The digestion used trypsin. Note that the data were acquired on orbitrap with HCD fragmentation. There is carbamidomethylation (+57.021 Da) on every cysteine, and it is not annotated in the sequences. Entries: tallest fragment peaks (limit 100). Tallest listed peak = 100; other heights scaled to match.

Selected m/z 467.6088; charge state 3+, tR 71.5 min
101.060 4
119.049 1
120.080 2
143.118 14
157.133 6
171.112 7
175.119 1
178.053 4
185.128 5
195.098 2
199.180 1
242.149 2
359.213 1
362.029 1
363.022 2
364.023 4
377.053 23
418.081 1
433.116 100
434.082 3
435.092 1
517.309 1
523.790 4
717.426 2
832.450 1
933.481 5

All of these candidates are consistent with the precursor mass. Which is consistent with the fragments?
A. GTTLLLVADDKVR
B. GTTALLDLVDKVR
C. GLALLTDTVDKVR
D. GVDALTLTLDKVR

Which one? C, GLALLTDTVDKVR. In terms of matched b and y ions, the counts are 2 for A, 2 for B, 8 for C and 2 for D.

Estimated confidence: secure, 99%
Ions assigned:
143.12	a2
171.11	b2
175.12	y1
242.15	b3
359.21	y6²⁺
517.31	y4
523.79	y9²⁺
717.43	y6
832.45	y7